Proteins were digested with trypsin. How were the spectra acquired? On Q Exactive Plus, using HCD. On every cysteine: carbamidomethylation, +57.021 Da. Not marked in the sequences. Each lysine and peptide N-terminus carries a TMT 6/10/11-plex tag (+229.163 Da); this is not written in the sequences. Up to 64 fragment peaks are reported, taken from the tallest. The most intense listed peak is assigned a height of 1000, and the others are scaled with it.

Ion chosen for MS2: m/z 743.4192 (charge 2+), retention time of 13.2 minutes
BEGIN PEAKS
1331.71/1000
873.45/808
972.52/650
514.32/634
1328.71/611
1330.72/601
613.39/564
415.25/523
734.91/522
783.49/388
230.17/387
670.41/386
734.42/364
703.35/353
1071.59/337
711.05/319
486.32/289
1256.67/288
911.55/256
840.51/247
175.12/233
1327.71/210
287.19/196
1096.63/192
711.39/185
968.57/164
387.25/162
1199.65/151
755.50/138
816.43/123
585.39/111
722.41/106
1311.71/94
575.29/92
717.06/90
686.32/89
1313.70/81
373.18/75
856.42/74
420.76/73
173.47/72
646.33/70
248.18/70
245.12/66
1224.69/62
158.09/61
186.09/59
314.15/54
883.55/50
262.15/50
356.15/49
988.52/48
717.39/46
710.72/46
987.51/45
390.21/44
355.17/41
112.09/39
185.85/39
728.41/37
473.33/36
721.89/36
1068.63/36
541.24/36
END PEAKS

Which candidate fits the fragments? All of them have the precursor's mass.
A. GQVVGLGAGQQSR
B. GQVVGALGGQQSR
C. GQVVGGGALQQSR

Candidate A. Matching b and y ions: 23 for A, 19 for B and 17 for C.

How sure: 99%
Assignments: 175.12 y1 | 262.15 y2 | 390.21 y3 | 575.29 y5 | 646.33 y6 | 703.35 y7 | 816.43 y8 | 873.45 y9 | 972.52 y10 | 1071.59 y11 | 1199.65 y12 | 287.19 b1 | 415.25 b2 | 514.32 b3 | 613.39 b4 | 670.41 b5 | 783.49 b6 | 840.51 b7 | 911.55 b8 | 968.57 b9 | 1096.63 b10 | 1224.69 b11 | 1311.71 b12 | 158.09 y1-NH3 | 245.12 y2-NH3 | 373.18 y3-NH3 | 686.32 y7-NH3 | 856.42 y9-NH3 | 387.25 a2 | 486.32 a3 | 585.39 a4 | 755.50 a6 | 883.55 a8 | 1068.63 a10 | 734.42 prec-H2O++ | 734.91 prec-NH3++ | 186.09 int GQ | 314.15 int GQQ | 112.09 immonium R-NH3 | 230.17 tag ion